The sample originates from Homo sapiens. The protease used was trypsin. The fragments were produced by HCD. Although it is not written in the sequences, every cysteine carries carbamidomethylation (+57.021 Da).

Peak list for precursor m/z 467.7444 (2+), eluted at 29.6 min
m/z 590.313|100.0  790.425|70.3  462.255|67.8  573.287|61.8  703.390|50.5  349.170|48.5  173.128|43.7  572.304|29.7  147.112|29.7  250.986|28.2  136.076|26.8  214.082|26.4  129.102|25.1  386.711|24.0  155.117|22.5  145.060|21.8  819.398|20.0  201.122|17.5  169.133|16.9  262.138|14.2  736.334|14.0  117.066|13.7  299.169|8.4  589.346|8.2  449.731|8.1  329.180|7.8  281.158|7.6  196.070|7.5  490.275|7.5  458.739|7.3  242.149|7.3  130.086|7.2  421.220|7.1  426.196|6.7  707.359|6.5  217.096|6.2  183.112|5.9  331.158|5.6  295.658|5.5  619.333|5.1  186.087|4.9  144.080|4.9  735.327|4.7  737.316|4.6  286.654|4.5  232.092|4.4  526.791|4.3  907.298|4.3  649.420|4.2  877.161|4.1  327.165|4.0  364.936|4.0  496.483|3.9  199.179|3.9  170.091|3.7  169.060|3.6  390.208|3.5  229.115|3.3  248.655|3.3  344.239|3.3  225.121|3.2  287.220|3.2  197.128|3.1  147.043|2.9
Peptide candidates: {"GSSIQLSDK": "99%"}
Theoretical neutral mass: 933.4767 Da
Precursor error: -2.6 ppm
Matched intensity: 71%
Protein match: Transforming growth factor-beta receptor-associated protein 1 (TGFBRAP1, Q8WUH2)
Position in protein: 807-815
Protein's organism: Homo sapiens
Precursor neutral mass: 933.474 Da
Order not fixed by the main ion series: G1-S2
Annotated peaks: 117.066 a2, 129.102 y1-H2O, 130.086 y1-NH3, 145.060 b2, 147.112 y1, 173.128 int(SI-CO), 183.112 int(SI-H2O), 201.122 int(SI), 214.082 b3-H2O, 232.092 b3, 242.149 int(IQ), 262.138 y2, 286.654 y5-H2O²⁺, 295.658 y5²⁺, 327.165 b4-H2O, 329.180 int(SIQ), 331.158 y3-H2O, 349.170 y3, 386.711 y7-H2O²⁺, 458.739 precursor-H2O²⁺, 462.255 y4, 572.304 y5-H2O, 573.287 y5-NH3, 590.313 y5, 703.390 y6, 790.425 y7